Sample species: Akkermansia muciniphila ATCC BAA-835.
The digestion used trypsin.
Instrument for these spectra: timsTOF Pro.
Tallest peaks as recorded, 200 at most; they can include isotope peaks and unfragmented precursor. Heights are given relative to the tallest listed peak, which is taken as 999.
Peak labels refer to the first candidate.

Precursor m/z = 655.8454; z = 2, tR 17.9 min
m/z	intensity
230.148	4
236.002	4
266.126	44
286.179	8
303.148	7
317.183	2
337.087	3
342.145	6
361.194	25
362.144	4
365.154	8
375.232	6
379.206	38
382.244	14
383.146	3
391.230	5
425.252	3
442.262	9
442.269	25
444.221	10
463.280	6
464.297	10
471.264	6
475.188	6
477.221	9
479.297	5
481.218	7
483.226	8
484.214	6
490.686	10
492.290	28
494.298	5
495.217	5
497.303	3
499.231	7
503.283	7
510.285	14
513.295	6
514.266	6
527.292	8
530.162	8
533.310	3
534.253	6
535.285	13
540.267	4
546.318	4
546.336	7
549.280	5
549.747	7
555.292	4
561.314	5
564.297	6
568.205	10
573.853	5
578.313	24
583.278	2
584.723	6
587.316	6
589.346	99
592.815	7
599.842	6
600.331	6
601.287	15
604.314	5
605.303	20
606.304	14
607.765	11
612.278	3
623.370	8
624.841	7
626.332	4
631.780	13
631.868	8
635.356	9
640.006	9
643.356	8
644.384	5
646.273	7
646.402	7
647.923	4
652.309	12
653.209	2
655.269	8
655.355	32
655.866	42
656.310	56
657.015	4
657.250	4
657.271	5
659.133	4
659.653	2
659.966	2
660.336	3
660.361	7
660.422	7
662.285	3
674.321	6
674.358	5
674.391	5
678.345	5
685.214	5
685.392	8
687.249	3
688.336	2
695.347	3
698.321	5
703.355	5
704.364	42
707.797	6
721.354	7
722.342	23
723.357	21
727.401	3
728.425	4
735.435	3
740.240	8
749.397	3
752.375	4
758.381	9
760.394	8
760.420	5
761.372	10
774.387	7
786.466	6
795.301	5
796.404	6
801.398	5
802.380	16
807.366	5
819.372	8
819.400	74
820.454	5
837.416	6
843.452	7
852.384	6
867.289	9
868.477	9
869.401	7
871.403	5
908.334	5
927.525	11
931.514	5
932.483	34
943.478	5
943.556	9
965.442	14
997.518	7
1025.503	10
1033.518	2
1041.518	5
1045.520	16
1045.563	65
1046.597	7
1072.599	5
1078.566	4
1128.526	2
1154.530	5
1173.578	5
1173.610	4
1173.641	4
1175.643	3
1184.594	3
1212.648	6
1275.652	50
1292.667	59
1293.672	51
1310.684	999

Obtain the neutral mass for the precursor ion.
By the relation M = (m/z − 1.00728) × 2, M is 1309.676 Da.

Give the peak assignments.
ion	m/z
y4+	442.269
y5+	589.346
y6+	704.364
y7+	819.400
y8+	932.483
y9+	1045.563
y10+	1173.610
y10++	587.316
b2+	266.126
b3+	379.206
b4+	492.290
b6+	722.342
b7+	869.401
b9++	540.267
y4-NH3+	425.252
y7-H2O+	801.398
y7-NH3+	802.380
y10-H2O++	578.313
b3-H2O+	361.194
b7-NH3+	852.384
a4+	464.297
prec+	1310.684

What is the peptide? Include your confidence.
- HQLIN[Deamidated]DFPLGR | very strong, 99%